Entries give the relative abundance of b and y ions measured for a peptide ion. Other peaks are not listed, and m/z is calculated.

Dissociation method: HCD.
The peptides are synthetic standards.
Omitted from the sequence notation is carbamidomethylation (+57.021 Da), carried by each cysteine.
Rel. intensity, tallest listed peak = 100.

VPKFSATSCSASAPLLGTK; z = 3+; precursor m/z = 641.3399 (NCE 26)
147.11 ... 4% (y1),
197.13 ... 3% (b2),
305.18 ... 13% (y3),
314.71 ... 19% (y6++),
325.22 ... 1% (b3),
350.22 ... 5% (y7++),
409.72 ... 4% (b8++),
418.27 ... 8% (y4),
429.26 ... 2% (y9++),
472.29 ... 1% (b4),
489.74 ... 6% (b9++),
531.35 ... 1% (y5),
533.26 ... 7% (b10++),
552.79 ... 10% (y11++),
559.32 ... 1% (b5),
568.77 ... 7% (b11++),
596.31 ... 3% (y12++),
612.29 ... 4% (b12++),
628.40 ... 82% (y6),
647.81 ... 4% (b13++),
699.44 ... 30% (y7),
731.41 ... 10% (b7),
786.47 ... 100% (y8),
818.44 ... 14% (b8),
837.93 ... 3% (b17++),
857.51 ... 39% (y9),
863.45 ... 4% (y17++),
911.97 ... 9% (y18++),
944.54 ... 41% (y10),
978.47 ... 9% (b9),
1065.50 ... 4% (b10),
1104.57 ... 4% (y11),
1136.54 ... 3% (b11)

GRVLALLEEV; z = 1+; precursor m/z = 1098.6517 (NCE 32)
214.13 ... 19% (b2),
313.20 ... 14% (b3),
426.28 ... 19% (b4),
497.32 ... 29% (b5),
610.40 ... 33% (b6),
723.49 ... 24% (b7),
852.53 ... 100% (b8),
981.57 ... 100% (b9)

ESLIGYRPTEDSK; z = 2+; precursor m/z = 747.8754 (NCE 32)
147.11 ... 14% (y1),
217.08 ... 20% (b2),
234.14 ... 71% (y2),
330.17 ... 24% (b3),
349.17 ... 11% (y3),
443.25 ... 2% (b4),
478.21 ... 3% (y4),
526.75 ... 8% (y9++),
583.30 ... 15% (y10++),
631.31 ... 1% (b11++),
639.84 ... 18% (y11++),
676.31 ... 12% (y6),
683.35 ... 15% (y12++),
832.42 ... 6% (y7),
995.48 ... 12% (y8),
1017.54 ... 3% (b9),
1052.50 ... 100% (y9),
1146.58 ... 9% (b10),
1165.58 ... 39% (y10),
1261.61 ... 76% (b11),
1278.67 ... 8% (y11),
1348.64 ... 11% (b12),
1365.70 ... 3% (y12)

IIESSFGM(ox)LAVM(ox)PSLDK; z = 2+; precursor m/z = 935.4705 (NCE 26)
147.11 ... 3% (y1),
227.18 ... 28% (b2),
262.14 ... 13% (y2),
356.22 ... 17% (b3),
375.22 ... 5% (y3),
443.25 ... 7% (b4),
462.26 ... 3% (y4),
530.28 ... 4% (b5),
559.31 ... 100% (y5),
597.30 ... 2% (y11++),
670.83 ... 4% (y12++),
677.35 ... 4% (b6),
706.34 ... 51% (y6),
714.35 ... 3% (y13++),
734.37 ... 4% (b7),
757.87 ... 8% (y14++),
805.41 ... 27% (y7),
822.39 ... 13% (y15++),
876.45 ... 35% (y8),
878.93 ... 8% (y16++),
881.41 ... 10% (b8),
989.53 ... 24% (y9),
994.49 ... 8% (b9),
1065.53 ... 8% (b10),
1136.57 ... 13% (y10),
1164.60 ... 11% (b11),
1193.59 ... 49% (y11),
1311.63 ... 15% (b12),
1340.66 ... 26% (y12),
1427.69 ... 15% (y13),
1514.72 ... 19% (y14),
1608.80 ... 1% (b15),
1643.77 ... 15% (y15)

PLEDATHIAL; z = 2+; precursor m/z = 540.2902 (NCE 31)
132.10 ... 24% (y1),
203.14 ... 13% (y2),
211.14 ... 27% (b2),
382.68 ... 100% (b7++),
439.22 ... 20% (b8++),
453.28 ... 16% (y4),
455.21 ... 10% (b4),
474.74 ... 20% (b9++),
625.37 ... 7% (y6),
740.39 ... 12% (y7),
764.36 ... 40% (b7),
869.44 ... 31% (y8),
982.52 ... 20% (y9)

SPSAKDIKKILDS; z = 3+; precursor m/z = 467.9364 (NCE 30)
106.05 ... 13% (y1),
185.09 ... 18% (b2),
221.08 ... 11% (y2),
272.12 ... 3% (b3),
334.16 ... 2% (y3),
343.16 ... 2% (b4),
352.22 ... 3% (y6++),
408.76 ... 100% (y7++),
447.24 ... 1% (y4),
471.26 ... 4% (b5),
478.28 ... 2% (b9++),
530.32 ... 7% (y9++),
534.82 ... 4% (b10++),
565.84 ... 12% (y10++),
575.34 ... 15% (y5),
586.28 ... 38% (b6),
591.37 ... 6% (b11++),
609.36 ... 64% (y11++),
648.88 ... 10% (b12++),
657.89 ... 18% (y12++),
699.37 ... 2% (b7),
703.43 ... 12% (y6),
816.52 ... 2% (y7),
931.55 ... 2% (y8)

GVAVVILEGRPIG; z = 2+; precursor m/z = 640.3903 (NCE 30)
157.10 ... 17% (b2),
189.12 ... 2% (y2),
228.13 ... 87% (b3),
286.18 ... 25% (y3),
327.20 ... 76% (b4),
371.22 ... 2% (y7++),
426.27 ... 31% (b5),
427.76 ... 2% (y8++),
442.28 ... 7% (y4),
477.29 ... 1% (y9++),
499.30 ... 56% (y5),
539.36 ... 13% (b6),
628.34 ... 55% (y6),
652.44 ... 3% (b7),
741.43 ... 79% (y7),
781.48 ... 2% (b8),
838.50 ... 2% (b9),
854.51 ... 100% (y8),
953.58 ... 83% (y9),
994.60 ... 21% (b10),
1052.65 ... 11% (y10),
1123.68 ... 6% (y11)

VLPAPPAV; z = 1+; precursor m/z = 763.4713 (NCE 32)
213.16 ... 3% (b2),
286.18 ... 9% (y3),
310.21 ... 4% (b3),
381.25 ... 2% (b4),
383.23 ... 100% (y4),
478.30 ... 1% (b5),
551.32 ... 9% (y6),
646.39 ... 1% (b7)

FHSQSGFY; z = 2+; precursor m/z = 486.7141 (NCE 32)
182.08 ... 100% (y1),
285.13 ... 26% (b2),
329.15 ... 6% (y2),
372.17 ... 7% (b3),
500.23 ... 4% (b4),
644.28 ... 25% (b6),
791.35 ... 14% (b7)

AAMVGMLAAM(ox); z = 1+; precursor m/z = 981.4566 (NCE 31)
166.05 ... 82% (y1),
237.09 ... 100% (y2),
274.12 ... 63% (b3),
308.13 ... 41% (y3),
373.19 ... 58% (b4),
421.21 ... 38% (y4),
430.21 ... 84% (b5),
561.25 ... 57% (b6),
674.34 ... 44% (b7),
745.37 ... 29% (b8)